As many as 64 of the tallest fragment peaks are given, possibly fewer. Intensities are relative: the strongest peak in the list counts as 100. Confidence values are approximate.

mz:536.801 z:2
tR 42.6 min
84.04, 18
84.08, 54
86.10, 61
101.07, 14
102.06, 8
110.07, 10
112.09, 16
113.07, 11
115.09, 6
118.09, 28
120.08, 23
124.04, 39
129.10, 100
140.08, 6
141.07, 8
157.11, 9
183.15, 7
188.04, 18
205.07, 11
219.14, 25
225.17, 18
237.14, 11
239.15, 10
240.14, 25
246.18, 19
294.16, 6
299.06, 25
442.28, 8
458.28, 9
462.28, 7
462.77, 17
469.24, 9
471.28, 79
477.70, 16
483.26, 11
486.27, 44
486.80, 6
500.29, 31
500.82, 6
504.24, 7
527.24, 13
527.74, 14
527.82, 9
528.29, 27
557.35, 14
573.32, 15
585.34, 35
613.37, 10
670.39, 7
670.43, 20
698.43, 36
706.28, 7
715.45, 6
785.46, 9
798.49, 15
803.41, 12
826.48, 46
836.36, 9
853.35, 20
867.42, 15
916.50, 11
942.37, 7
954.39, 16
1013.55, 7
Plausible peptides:
1. RLTEIGPRM (prob. 0.99)
Modifications: none
Bonds covered: 5 of 8
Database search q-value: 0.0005
Protein: Suppressor of SWI4 1 homolog (PPAN, Q9NQ55)
Species: Homo sapiens
Neutral mass: 1071.587 Da
Residues the ladder does not order: T3-E4, G6-R8
Peak identities: 84.04 (imm E-H2O) | 86.10 (imm L/I) | 102.06 (imm E) | 112.09 (imm R-NH3) | 462.28 (b8(2+)) | 483.26 (b4-NH3) | 500.29 (b4) | 528.29 (precursor-NH3(2+)) | 573.32 (y5) | 613.37 (b5) | 803.41 (y7) | 916.50 (y8)
Probable second peptide in the scan: GM[Oxidation]DEKEFTV (2+), giving 118.09 (y1) | 205.07 (b2) | 219.14 (y2) | 706.28 (b6) | 853.35 (b7) | 867.42 (y7) | 954.39 (b8)

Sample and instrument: Sample: Homo sapiens. Conditions of this sample: run type: fraction series; strain: SK-N-MC expressing HLA-A*02:01; material: cells; health: Ewing sarcoma; treatment: interferon gamma; dose: 100 IU/mL; time: 24 h; extract: HLA class I peptides (bb7.2 immunoprecipitation); fraction: 7. Protease treatment was omitted before the peptides were measured. Data were collected with HCD fragmentation on Orbitrap Fusion.